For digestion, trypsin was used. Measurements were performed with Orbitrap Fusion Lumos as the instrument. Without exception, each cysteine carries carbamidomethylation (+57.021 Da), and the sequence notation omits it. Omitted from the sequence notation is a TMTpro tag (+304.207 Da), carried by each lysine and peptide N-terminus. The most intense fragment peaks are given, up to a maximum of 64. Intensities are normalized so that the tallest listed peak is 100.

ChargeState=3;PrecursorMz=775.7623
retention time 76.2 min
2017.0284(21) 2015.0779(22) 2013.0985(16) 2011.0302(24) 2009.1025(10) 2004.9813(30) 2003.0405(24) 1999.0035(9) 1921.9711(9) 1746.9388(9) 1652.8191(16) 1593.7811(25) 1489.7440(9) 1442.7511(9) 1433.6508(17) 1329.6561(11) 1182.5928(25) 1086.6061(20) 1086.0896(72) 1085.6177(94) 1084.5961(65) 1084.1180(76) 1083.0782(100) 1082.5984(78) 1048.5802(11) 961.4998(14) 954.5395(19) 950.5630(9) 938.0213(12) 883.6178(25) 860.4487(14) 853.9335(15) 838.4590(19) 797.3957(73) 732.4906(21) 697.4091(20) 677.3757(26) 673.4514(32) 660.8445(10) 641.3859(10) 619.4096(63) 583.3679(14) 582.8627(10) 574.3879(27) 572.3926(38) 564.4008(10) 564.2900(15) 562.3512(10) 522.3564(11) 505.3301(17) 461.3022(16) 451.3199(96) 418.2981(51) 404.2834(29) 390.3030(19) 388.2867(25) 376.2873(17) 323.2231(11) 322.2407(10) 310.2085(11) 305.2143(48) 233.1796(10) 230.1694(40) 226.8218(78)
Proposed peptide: VGIVYNYANASDLPAK and a sodium ion in place of a proton (+21.982 Da), position not fixed by the fragments
P(correct): 90%
Precursor neutral mass: 2324.265 Da
Peak annotations:
2017.0284(21)[?] 2015.0779(22)[?] 2013.0985(16)[?] 2011.0302(24)[?] 2009.1025(10)[?] 2004.9813(30)[?] 2003.0405(24)[?] 1999.0035(9)[?] 1921.9711(9)[?] 1746.9388(9)[?] 1652.8191(16)[y12] 1593.7811(25)[b12] 1489.7440(9)[y11] 1442.7511(9)[?] 1433.6508(17)[?] 1329.6561(11)[?] 1182.5928(25)[?] 1086.6061(20)[?] 1086.0896(72)[?] 1085.6177(94)[?] 1084.5961(65)[?] 1084.1180(76)[?] 1083.0782(100)[?] 1082.5984(78)[?] 1048.5802(11)[?] 961.4998(14)[y15++] 954.5395(19)[?] 950.5630(9)[b6] 938.0213(12)[?] 883.6178(25)[?] 860.4487(14)[?] 853.9335(15)[?] 838.4590(19)[?] 797.3957(73)[?] 732.4906(21)[y4] 697.4091(20)[?] 677.3757(26)[?] 673.4514(32)[b4] 660.8445(10)[?] 641.3859(10)[?] 619.4096(63)[y3] 583.3679(14)[?] 582.8627(10)[?] 574.3879(27)[b3] 572.3926(38)[?] 564.4008(10)[?] 564.2900(15)[?] 562.3512(10)[?] 522.3564(11)[y2] 505.3301(17)[y2-NH3] 461.3022(16)[b2] 451.3199(96)[y1] 418.2981(51)[?] 404.2834(29)[b1] 390.3030(19)[?] 388.2867(25)[?] 376.2873(17)[a1] 323.2231(11)[?] 322.2407(10)[?] 310.2085(11)[y3++] 305.2143(48)[intact tag] 233.1796(10)[?] 230.1694(40)[?] 226.8218(78)[?]